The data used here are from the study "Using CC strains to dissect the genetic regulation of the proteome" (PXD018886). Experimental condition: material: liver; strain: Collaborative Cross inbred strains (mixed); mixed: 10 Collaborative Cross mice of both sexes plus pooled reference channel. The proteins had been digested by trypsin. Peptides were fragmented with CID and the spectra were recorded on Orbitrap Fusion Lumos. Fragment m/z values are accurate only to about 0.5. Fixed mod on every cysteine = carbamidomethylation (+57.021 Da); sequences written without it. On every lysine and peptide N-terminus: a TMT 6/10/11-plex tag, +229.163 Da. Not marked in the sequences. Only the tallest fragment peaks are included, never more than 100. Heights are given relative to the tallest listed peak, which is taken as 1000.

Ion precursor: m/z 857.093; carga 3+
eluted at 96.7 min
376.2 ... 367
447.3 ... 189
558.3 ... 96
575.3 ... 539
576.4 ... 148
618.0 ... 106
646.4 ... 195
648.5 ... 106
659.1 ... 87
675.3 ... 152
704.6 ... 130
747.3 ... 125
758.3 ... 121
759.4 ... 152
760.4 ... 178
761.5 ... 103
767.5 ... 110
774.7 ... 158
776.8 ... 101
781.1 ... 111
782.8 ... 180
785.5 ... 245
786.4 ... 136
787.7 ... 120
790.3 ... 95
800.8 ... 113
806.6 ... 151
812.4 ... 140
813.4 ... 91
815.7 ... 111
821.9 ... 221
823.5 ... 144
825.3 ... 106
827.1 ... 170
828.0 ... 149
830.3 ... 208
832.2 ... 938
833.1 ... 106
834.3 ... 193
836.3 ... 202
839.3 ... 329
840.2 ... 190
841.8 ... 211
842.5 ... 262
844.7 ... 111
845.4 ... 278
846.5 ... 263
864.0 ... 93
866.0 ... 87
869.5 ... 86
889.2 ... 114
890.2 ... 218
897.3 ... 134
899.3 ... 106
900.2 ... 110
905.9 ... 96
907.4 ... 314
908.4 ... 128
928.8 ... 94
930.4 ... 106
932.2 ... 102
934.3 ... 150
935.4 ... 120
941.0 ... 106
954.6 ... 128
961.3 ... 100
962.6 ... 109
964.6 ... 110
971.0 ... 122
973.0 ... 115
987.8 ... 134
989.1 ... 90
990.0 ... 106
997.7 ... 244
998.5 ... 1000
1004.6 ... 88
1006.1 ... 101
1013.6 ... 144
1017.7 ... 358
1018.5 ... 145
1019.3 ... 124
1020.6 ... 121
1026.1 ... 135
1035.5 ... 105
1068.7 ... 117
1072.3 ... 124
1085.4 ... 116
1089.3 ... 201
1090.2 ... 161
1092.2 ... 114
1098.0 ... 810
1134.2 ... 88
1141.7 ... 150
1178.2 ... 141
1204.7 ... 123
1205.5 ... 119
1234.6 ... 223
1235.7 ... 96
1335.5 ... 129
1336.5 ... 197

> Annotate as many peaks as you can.
y1: 376.2
y2: 447.3
y3-NH3: 558.3
y3: 575.3
y3+i: 576.4
y9^2: 618.0
y4: 646.4
y5: 760.4
y5+i: 761.5
b12^2: 832.2
y6: 907.4
y6+i: 908.4
b14^2: 962.6
y15^2: 1020.6
b17^2: 1098.0
y9: 1234.6
y9+i: 1235.7
b9: 1335.5

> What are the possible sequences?
SVNEVMEWMNNVM(ox)NAQAK
Estimated confidence: 99%

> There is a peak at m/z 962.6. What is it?
That peak, m/z 962.6, is b14^2: the first 14 residues (SVNEVMEWMNNVMN), charge 2+.

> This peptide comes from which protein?
Heat shock protein 105 kDa (Hsph1, Q61699), residues 755 to 772.